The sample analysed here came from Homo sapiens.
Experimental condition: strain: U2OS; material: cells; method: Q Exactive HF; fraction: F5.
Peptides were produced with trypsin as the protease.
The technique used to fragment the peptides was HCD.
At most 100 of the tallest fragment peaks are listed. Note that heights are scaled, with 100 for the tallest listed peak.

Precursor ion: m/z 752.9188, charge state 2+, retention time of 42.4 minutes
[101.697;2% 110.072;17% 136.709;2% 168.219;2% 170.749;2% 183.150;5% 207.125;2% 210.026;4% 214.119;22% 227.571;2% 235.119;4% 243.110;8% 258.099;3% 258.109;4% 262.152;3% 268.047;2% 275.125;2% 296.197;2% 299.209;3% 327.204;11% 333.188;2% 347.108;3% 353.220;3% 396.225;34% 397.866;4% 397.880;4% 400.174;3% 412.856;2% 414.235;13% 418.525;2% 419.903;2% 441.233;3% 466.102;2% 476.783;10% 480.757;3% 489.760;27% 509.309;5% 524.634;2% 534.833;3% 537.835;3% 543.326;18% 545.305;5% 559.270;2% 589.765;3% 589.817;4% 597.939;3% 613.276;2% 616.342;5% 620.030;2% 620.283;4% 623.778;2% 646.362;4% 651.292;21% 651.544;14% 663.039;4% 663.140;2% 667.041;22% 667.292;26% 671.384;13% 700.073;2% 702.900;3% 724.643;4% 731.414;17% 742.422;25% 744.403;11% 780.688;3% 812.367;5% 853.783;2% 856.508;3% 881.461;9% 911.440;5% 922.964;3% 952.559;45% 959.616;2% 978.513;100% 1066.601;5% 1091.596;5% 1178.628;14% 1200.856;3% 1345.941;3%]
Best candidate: (carb)-GILSLPHQASPVSR (prob. 99%)
Formula: C65H109N21O20
Theoretical neutral mass: 1503.8158 Da
Error: +4.8 ppm
Protein: E3 SUMO-protein ligase PIAS1 (PIAS1, O75925)
Residues: 494-507
Species: Homo sapiens
Residues whose order the peaks leave open: S10-V12, S13-R14
Labelled peaks: 110.07: immonium H | 207.13: int. PH-CO | 214.12: b2 | 235.12: int. PH | 262.15: y2 | 299.21: a3 | 327.20: b3 | 396.23: b4-H2O | 414.24: b4 | 441.23: y8 2+ | 480.76: y9-H2O 2+ | 489.76: y9 2+ | 509.31: b5-H2O | 545.31: y5 | 589.82: y11 2+ | 616.34: y6 | 646.36: y12 2+ | 702.90: y13 2+ | 744.40: y7 | 881.46: y8 | 978.51: y9 | 1091.60: y10 | 1178.63: y11